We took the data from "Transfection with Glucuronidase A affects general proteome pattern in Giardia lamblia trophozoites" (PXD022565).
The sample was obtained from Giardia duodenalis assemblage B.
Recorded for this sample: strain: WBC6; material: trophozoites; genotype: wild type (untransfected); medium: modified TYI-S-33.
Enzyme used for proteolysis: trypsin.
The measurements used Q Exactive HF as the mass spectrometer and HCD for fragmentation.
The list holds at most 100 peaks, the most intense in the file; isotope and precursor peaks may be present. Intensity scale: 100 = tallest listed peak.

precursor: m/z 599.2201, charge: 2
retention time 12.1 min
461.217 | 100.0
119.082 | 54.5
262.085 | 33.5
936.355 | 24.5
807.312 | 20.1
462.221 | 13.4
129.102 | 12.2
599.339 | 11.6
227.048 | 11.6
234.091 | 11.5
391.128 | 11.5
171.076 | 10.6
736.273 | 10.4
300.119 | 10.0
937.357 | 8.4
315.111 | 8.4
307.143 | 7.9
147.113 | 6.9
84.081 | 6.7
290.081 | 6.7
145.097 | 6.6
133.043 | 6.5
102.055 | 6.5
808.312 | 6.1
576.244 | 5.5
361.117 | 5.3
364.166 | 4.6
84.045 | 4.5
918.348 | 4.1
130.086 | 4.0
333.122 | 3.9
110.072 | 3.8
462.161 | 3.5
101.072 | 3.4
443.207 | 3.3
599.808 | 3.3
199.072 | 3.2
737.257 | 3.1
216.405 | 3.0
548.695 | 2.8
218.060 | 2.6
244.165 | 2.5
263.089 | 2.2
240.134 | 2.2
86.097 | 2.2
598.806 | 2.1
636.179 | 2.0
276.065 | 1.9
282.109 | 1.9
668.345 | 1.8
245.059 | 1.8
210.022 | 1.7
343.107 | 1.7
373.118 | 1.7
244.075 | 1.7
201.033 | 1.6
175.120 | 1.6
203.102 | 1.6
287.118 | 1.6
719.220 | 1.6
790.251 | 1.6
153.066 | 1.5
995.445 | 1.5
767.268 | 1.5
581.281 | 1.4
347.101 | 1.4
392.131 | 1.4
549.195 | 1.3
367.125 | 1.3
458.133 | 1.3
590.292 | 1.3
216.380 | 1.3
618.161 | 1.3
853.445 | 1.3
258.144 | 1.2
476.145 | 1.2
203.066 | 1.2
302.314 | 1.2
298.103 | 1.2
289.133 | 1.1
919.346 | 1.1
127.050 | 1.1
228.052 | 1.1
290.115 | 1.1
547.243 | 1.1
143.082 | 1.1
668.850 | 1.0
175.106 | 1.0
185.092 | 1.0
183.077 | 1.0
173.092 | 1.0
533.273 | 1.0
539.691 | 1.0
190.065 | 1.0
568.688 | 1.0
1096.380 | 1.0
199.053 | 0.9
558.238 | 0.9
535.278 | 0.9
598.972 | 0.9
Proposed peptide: TC[+57.0215]EAC[+57.0215]DPGC[+57.0215]K
Probability: 99%
PTMs: carbamidomethylation on C2, carbamidomethylation on C5 and carbamidomethylation on C9; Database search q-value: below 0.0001; Precursor neutral mass: 1196.426 Da
Matched peaks:
mz,ion
84.05,immonium E-H2O
84.08,immonium K-NH3
102.06,immonium E
129.10,y1-H2O
130.09,y1-NH3
133.04,immonium C(cam)
147.11,y1
190.07,internal-GC[+57.0215]-CO
218.06,internal-GC[+57.0215]
234.09,a2
244.08,b2-H2O
262.09,b2
263.09,b2+i
276.07,internal-C[+57.0215]D
289.13,y2-H2O
290.08,internal-C[+57.0215]E
290.12,y2-NH3
307.14,y2
315.11,internal-PGC[+57.0215]
343.11,internal-C[+57.0215]EA-H2O
347.10,internal-AC[+57.0215]D
361.12,internal-C[+57.0215]EA
364.17,y3
373.12,b3-H2O
391.13,b3
392.13,b3+i
443.21,y4-H2O
461.22,y4
462.16,b4
462.22,y4+i
476.15,internal-EAC[+57.0215]D
539.69,y9-H2O(2+)
548.70,y9(2+)
549.20,y9(2+)+i
558.24,y5-H2O
576.24,y5
736.27,y6
807.31,y7
808.31,y7+i
918.35,y8-H2O
919.35,y8-H2O+i
936.36,y8
937.36,y8+i
1096.38,y9